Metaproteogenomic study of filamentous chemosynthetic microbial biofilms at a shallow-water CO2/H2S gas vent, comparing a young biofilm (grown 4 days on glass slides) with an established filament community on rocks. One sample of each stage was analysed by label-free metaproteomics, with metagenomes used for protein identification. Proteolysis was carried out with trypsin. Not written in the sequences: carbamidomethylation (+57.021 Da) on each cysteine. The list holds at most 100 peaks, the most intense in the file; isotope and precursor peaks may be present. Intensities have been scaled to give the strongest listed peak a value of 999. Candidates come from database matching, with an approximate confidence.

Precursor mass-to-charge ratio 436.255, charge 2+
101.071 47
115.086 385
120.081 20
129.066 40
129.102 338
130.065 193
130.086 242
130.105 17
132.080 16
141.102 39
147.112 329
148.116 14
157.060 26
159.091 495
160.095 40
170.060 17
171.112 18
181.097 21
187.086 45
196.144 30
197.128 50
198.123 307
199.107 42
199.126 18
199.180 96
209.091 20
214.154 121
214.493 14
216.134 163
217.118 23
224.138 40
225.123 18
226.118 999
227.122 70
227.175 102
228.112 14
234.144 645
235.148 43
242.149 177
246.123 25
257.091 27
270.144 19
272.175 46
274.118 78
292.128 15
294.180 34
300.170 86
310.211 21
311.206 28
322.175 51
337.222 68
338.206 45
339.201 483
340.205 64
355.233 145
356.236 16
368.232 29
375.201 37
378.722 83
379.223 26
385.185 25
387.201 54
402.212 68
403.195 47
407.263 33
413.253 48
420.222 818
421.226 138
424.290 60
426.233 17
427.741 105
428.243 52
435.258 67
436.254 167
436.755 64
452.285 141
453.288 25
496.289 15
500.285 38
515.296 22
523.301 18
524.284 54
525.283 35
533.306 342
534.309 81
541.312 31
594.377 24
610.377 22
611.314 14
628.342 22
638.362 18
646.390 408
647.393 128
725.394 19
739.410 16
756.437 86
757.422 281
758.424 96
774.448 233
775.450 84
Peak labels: 147.112 = y(1) +K; 234.144 = y(2) +S; 420.222 = y(3) +W; 533.306 = y(4) +I; 646.390 = y(5) +I; 774.448 = y(6) +Q; 226.118 = b(2) +PQ; 339.201 = b(3) +I; 452.285 = b(4) +I; 638.362 = b(5) +W; 725.394 = b(6) +S; 129.102 = y(1)-H2O; 130.086 = y(1)-NH3; 216.134 = y(2)-H2O; 217.118 = y(2)-NH3; 402.212 = y(3)-H2O; 403.195 = y(3)-NH3; 515.296 = y(4)-H2O; 756.437 = y(6)-H2O; 757.422 = y(6)-NH3; 378.722 = y(6)-H2O++; 209.091 = b(2)-NH3; 322.175 = b(3)-NH3; 198.123 = a(2); 311.206 = a(3); 424.290 = a(4); 427.741 = precursor-NH3++; 436.254 = precursor++; 199.180 = internal-II-CO; 214.154 = internal-QI-CO; 227.175 = internal-II; 242.149 = internal-QI; 246.123 = internal-WS-CO; 272.175 = internal-IW-CO; 274.118 = internal-WS; 300.170 = internal-IW; 355.233 = internal-QII; 387.201 = internal-IWS; 413.253 = internal-IIW; 500.285 = internal-IIWS; 541.312 = internal-QIIW; 101.071 = immonium Q; 159.091 = immonium W; 130.105 = y(1)-H2O iso1; 148.116 = y(1) iso1; 160.095 = immonium W iso1; 199.126 = a(2) iso1; 227.122 = b(2) iso1; 235.148 = y(2) iso1; 340.205 = b(3) iso1; 356.236 = internal-QII iso1; 379.223 = y(6)-H2O++ iso1; 421.226 = y(3) iso1; 428.243 = precursor-NH3++ iso1; 436.755 = precursor++ iso1; 453.288 = b(4) iso1; 534.309 = y(4) iso1; 647.393 = y(5) iso1; 758.424 = y(6)-NH3 iso1; 775.450 = y(6) iso1
Best candidate: PQIIWSK
Conf.: 0.99
Calculated monoisotopic mass: 870.4963 Da; Bonds covered: 6 of 6; Measured neutral mass: 870.495 Da; Termini: one end was not made by the enzyme; Order not shown by the fragments: none